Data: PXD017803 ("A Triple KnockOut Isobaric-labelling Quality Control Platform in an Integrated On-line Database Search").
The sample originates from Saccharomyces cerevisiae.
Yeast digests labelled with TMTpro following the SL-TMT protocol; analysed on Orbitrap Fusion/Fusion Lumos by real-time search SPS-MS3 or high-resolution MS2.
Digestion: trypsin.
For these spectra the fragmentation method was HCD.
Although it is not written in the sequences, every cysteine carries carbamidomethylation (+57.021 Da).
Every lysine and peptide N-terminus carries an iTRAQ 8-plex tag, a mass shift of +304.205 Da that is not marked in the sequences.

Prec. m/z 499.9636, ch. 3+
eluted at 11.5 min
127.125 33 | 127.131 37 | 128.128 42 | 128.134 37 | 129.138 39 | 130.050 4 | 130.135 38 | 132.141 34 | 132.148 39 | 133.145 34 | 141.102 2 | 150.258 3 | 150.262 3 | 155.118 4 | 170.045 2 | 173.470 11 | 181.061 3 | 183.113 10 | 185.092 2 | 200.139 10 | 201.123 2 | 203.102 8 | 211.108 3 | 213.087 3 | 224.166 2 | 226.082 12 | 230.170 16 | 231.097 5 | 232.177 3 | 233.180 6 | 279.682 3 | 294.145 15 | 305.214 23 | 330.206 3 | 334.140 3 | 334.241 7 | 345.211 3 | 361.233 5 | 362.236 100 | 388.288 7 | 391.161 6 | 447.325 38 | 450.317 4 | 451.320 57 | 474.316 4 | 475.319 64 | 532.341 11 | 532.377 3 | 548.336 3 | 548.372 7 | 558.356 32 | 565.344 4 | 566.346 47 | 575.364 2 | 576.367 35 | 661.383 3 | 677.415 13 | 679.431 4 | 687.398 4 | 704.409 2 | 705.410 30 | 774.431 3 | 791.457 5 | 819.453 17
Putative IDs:
* GITENLDK - 99%
Mods: only the fixed ones; Molecular formula: C51[13C]14H112N16[15N]2O21; Calculated mass: 1496.8660 Da; Mass error: +2.0 ppm; Share of listed intensity explained: 49%; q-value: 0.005; Source protein: Dihydroxyacetone kinase 1 (DAK1, P54838); Neutral mass: 1496.869 Da; Stretches of unproven order: none
Marked peaks: 451.320: y1 | 566.346: y2 | 679.431: y3 | 362.236: b1 | 475.319: b2 | 576.367: b3 | 705.410: b4 | 819.453: b5 | 548.336: y2-H2O | 558.356: b3-H2O | 687.398: b4-H2O | 334.241: a1 | 447.325: a2 | 548.372: a3 | 677.415: a4 | 791.457: a5 | 203.102: internal TE-CO | 213.087: internal TE-H2O | 231.097: internal TE | 305.214: whole tag